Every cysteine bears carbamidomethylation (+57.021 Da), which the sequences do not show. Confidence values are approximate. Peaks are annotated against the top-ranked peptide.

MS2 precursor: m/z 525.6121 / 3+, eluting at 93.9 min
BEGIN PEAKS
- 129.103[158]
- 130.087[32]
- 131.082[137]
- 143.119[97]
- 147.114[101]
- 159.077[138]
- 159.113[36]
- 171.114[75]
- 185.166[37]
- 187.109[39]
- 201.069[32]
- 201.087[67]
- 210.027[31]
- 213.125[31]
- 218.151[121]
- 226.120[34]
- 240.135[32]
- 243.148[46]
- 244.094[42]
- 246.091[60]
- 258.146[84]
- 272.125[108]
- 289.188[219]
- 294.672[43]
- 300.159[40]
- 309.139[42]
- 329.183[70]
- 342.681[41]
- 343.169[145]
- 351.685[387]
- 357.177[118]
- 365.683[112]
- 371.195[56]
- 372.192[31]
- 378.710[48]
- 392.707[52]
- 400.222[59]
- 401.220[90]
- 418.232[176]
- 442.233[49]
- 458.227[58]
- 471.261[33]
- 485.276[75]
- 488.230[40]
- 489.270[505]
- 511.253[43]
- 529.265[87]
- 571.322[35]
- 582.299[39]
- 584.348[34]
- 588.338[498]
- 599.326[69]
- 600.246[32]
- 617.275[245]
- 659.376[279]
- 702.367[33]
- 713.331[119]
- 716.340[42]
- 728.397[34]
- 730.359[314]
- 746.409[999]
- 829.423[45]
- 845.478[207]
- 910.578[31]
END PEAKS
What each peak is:
y1 +K	147.11
y2 +A	218.15
y3 +A	289.19
y4 +E	418.23
y5 +A	489.27
y6 +V	588.34
y6 2+	294.67
y7 +A	659.38
y8 +S	746.41
y9 +V	845.48
y12 3+ +NEL	401.22
b2 +MN	246.09
b4 +KN	488.23
b5 +E	617.28
b5 2+	309.14
b6 +L	730.36
b6 2+	365.68
b7 +V	829.42
y1-H2O	129.10
y1-NH3	130.09
y4-H2O	400.22
y5-H2O	471.26
y8-H2O	728.40
b5-NH3	600.25
b6-NH3	713.33
a6	702.37
int. SA-CO	131.08
int. AV-CO	143.12
int. SA	159.08
int. VS-CO	159.11
int. AV	171.11
int. VS	187.11
int. AE	201.09
int. VSA-H2O	240.14
int. NK	243.15
int. NE	244.09
int. VSA	258.15
int. AEA	272.13
int. VAE	300.16
int. SAVA	329.18
int. NEL	357.18
int. AVAE	371.20
int. KNE	372.19
int. KNEL	485.28
Candidate: MNKNELVSAVAEAAK (very high)
Modified residues: none
Chemical formula: C66H115N19O23S
Error: +0.7 ppm
Share of listed intensity explained: 82%
Cleavages seen: 13 of 14

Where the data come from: Protein digestion was performed with trypsin. The instrument in this experiment was Q Exactive.